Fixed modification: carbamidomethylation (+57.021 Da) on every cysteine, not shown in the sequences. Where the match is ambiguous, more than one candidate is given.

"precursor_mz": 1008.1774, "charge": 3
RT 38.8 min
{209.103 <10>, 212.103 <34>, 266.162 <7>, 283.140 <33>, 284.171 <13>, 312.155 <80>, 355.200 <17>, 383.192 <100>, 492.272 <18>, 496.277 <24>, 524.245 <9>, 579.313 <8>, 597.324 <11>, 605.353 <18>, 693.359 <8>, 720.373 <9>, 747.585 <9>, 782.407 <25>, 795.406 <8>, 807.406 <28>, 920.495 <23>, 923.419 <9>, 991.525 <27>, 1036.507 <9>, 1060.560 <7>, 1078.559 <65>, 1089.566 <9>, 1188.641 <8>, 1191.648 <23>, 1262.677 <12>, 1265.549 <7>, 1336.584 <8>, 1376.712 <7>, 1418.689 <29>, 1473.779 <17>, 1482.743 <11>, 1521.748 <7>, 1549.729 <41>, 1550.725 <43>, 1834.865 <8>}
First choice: [+26.0157]-VADALTNAVAHVDDMPNALSALSDLHAHK (probable, 90%)
Mods: an acetaldehyde adduct on the N-terminus
Theoretical neutral mass: 3021.4978 Da
Explained intensity: 89%
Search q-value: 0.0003
Peak annotations: b4+ at 383.192 | b3+ at 312.155 | y10+ at 1078.559 | b15+ isotope at 1550.725 | b15+ at 1549.729 | int. PN at 212.103 | int. PNA at 283.140 | b14+ at 1418.689 | y7+ at 807.406 | y9+ at 991.525 | b8+ at 782.407 | b5+ at 496.277 | y8+ at 920.495 | y11+ at 1191.648 | y5+ at 605.353 | y4+ at 492.272 | y14+ at 1473.779 | y2+ at 284.171 | y12+ at 1262.677 | b6+ at 597.324 | int. AH at 209.103 | b11+ at 1089.566 | y6+ at 720.373 | b12+ at 1188.641 | y17+ at 1834.865 | b6-H2O+ at 579.313 | b7-H2O+ at 693.359 | y10-H2O+ at 1060.560 | y2-H2O+ at 266.162 | y13+ at 1376.712

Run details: Digestion was done with trypsin. The peptide ions were fragmented by HCD; the mass spectrometer was Q Exactive HF.